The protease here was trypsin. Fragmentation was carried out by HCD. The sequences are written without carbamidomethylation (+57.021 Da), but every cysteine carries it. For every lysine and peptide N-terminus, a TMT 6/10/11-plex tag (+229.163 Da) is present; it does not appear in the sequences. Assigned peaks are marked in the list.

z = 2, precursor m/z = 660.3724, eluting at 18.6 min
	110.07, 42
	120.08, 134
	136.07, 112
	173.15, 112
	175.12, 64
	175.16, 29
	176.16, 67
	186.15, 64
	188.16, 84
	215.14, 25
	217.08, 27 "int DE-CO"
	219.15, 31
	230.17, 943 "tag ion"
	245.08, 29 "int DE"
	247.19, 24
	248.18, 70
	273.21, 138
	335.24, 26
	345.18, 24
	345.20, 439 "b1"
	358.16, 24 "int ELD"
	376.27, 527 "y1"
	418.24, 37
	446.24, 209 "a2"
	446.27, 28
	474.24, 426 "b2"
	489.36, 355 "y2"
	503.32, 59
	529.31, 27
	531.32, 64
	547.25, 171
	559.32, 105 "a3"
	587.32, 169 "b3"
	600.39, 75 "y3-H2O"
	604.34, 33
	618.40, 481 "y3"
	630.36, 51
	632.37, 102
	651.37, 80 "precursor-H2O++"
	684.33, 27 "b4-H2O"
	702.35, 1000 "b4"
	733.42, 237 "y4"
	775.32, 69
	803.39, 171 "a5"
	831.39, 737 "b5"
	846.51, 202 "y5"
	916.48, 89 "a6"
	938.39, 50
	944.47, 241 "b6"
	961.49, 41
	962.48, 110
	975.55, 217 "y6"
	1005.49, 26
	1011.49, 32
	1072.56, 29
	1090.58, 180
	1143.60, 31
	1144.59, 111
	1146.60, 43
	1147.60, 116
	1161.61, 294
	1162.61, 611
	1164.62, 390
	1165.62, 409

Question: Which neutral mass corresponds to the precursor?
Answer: 1318.730 Da, i.e. (m/z − 1.00728) × 2.

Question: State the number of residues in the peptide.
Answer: Residue count: 7.

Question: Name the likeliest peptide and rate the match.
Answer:
1. DELDELK (confidence 0.99)

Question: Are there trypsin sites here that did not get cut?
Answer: Missed sites: 0.

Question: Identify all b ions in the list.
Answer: b1, b2, b3, b4, b5 and b6.

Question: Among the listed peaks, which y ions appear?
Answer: y1, y2, y3, y4, y5 and y6.

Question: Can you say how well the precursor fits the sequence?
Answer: Theoretical m/z 660.3766; mass error -6.3 ppm.